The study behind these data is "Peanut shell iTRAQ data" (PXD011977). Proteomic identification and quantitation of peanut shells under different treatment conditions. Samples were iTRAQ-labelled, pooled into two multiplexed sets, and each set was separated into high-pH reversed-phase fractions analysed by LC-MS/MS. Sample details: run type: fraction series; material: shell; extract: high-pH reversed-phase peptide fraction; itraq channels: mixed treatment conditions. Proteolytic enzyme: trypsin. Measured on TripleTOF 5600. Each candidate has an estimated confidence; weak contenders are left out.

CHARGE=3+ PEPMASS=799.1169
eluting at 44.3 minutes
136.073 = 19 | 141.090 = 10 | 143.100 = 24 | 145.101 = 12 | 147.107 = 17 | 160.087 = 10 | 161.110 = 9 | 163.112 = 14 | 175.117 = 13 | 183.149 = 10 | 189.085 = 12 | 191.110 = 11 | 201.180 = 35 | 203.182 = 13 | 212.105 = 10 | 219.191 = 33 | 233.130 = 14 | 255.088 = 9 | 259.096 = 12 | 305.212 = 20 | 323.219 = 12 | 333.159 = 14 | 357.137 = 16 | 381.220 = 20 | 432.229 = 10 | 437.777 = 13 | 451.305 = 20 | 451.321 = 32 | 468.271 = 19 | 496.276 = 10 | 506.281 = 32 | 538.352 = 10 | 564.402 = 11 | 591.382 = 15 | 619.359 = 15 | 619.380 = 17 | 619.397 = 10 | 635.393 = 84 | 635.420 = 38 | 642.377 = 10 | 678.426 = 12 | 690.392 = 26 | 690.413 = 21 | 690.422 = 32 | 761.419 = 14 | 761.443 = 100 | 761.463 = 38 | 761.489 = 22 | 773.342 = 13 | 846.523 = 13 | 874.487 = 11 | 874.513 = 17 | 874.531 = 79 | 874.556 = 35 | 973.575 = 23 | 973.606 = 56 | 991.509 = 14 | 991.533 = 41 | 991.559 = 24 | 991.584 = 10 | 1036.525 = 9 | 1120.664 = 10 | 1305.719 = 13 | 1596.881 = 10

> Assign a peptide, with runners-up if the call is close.
[iTRAQ8plex]-SNLAALVFANVPSGDPSK[iTRAQ8plex]
Estimated probability: 0.99

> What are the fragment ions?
{"y1": 451.321, "y2": 538.352, "y3": 635.393, "y7": 991.533, "y7^2": 496.276, "y12^2": 761.419, "b2": 506.281, "b3": 619.380, "b4": 690.413, "b5": 761.443, "b6": 874.531, "b7": 973.606, "b8": 1120.664, "a3": 591.382, "internal FAN": 333.159, "whole tag": 305.212}

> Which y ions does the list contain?
y1, y2, y3, y7 and y12.

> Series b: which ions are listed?
b2, b3, b4, b5, b6, b7 and b8.